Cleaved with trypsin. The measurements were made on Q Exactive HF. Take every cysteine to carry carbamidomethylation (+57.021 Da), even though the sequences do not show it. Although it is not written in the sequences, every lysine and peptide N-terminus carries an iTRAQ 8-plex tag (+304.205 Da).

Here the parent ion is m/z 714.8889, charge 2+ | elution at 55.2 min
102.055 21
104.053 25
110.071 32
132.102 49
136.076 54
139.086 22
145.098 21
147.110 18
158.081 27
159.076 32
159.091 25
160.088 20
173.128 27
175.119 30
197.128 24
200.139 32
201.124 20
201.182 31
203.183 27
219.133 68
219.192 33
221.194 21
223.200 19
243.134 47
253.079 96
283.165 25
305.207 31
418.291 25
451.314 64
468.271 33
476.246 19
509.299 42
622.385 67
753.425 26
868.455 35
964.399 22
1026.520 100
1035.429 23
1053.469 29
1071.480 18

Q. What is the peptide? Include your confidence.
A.
1. GFIMDTGIASI | firm

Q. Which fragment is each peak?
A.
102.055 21 unassigned
104.053 25 imm M
110.071 32 unassigned
132.102 49 y1
136.076 54 unassigned
139.086 22 unassigned
145.098 21 unassigned
147.110 18 unassigned
158.081 27 unassigned
159.076 32 unassigned
159.091 25 unassigned
160.088 20 unassigned
173.128 27 unassigned
175.119 30 unassigned
197.128 24 unassigned
200.139 32 unassigned
201.124 20 y2-18
201.182 31 unassigned
203.183 27 unassigned
219.133 68 y2
219.192 33 unassigned
221.194 21 unassigned
223.200 19 unassigned
243.134 47 unassigned
253.079 96 unassigned
283.165 25 unassigned
305.207 31 unassigned
418.291 25 unassigned
451.314 64 unassigned
468.271 33 unassigned
476.246 19 unassigned
509.299 42 b2
622.385 67 b3
753.425 26 b4
868.455 35 b5
964.399 22 unassigned
1026.520 100 b7
1035.429 23 unassigned
1053.469 29 unassigned
1071.480 18 unassigned